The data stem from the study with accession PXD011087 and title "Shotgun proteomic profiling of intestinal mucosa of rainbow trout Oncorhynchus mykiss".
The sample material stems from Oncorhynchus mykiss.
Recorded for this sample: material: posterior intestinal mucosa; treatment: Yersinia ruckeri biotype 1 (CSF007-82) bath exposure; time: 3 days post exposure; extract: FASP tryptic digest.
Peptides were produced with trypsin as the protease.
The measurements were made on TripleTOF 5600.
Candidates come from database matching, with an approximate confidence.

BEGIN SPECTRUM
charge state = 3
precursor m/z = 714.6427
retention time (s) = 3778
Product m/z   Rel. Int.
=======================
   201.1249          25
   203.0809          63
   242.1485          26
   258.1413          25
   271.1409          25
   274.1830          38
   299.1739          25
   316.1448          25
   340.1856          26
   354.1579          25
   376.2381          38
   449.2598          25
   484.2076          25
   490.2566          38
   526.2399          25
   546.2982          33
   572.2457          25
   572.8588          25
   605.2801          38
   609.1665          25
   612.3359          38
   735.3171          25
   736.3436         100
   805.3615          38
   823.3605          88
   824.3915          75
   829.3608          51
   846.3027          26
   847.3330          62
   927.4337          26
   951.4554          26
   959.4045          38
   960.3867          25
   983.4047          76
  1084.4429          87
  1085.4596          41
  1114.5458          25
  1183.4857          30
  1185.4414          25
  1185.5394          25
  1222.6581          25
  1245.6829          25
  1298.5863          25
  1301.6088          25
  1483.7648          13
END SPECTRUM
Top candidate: MAVDDADQLVTC(cam)SMDDTVR 99%
Modified residues: carbamidomethylation on C12; Calculated mass: 2140.9075 Da; Mass error: -0.6 ppm; Share of listed intensity explained: 40%; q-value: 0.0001; Residues the ladder does not order: M1-A2, V3-L9, D16-T17, V18-R19
Peaks accounted for:
b2	203.08
y2	274.18
int. DTV	316.14
y4	490.26
y5	605.28
y6	736.34
y7-H2O	805.36
y7	823.36
b9	959.40
y8	983.40
y9	1084.44
y10	1183.49